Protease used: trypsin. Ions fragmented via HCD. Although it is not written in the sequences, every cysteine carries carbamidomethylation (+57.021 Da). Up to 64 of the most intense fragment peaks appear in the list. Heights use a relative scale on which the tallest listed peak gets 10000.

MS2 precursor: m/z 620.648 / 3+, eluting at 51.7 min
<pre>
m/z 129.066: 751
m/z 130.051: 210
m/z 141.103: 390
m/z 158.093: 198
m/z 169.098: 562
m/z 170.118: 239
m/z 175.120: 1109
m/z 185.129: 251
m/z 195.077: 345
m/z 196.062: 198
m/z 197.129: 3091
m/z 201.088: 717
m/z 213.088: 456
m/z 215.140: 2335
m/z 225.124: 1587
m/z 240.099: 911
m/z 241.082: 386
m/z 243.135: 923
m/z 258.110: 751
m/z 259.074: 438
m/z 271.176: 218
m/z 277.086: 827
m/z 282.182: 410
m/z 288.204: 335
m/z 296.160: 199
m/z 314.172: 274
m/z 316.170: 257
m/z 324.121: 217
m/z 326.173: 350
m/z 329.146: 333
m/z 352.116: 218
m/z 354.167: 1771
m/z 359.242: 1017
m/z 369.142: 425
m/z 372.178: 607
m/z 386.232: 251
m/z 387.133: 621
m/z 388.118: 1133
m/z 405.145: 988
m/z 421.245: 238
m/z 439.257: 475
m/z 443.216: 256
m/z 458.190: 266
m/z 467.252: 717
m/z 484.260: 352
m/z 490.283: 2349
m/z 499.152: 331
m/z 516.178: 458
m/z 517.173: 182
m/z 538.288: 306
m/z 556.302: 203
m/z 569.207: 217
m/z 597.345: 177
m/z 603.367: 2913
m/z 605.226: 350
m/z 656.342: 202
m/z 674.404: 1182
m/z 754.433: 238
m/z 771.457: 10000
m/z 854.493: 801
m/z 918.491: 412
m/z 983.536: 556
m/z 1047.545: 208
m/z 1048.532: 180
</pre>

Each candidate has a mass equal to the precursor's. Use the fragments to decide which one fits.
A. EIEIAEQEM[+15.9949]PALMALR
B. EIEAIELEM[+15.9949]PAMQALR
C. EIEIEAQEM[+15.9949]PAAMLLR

Answer A: EIEIAEQEM[+15.9949]PALMALR. Matched b and y ions by option: 13 for A, 7 for B and 10 for C.

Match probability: 99%
Peaks accounted for:
PA-CO internal	141.103
y1-NH3	158.093
PA internal	169.098
y1	175.120
IA internal	185.129
AE internal	201.088
a2	215.140
b2-H2O	225.124
EQ-H2O internal	240.099
b2	243.135
EQ internal	258.110
EM[+15.9949]-H2O internal	259.074
y2-NH3	271.176
EM[+15.9949] internal	277.086
PAL internal	282.182
y2	288.204
EIA-H2O internal	296.160
EIA internal	314.172
ALM internal	316.170
AEQ internal	329.146
b3-H2O	354.167
y3	359.242
b3	372.178
y7²⁺	386.232
QEM[+15.9949]-H2O internal	387.133
QEM[+15.9949] internal	405.145
EIAE internal	443.216
AEQE internal	458.190
b4-H2O	467.252
PALMA internal	484.260
y4	490.283
b5-H2O	538.288
b5	556.302
PALMAL internal	597.345
y5	603.367
y6	674.404
y7-NH3	754.433
y7	771.457
y8-CH4SO	854.493
y8	918.491
y9-CH4SO	983.536
y9	1047.545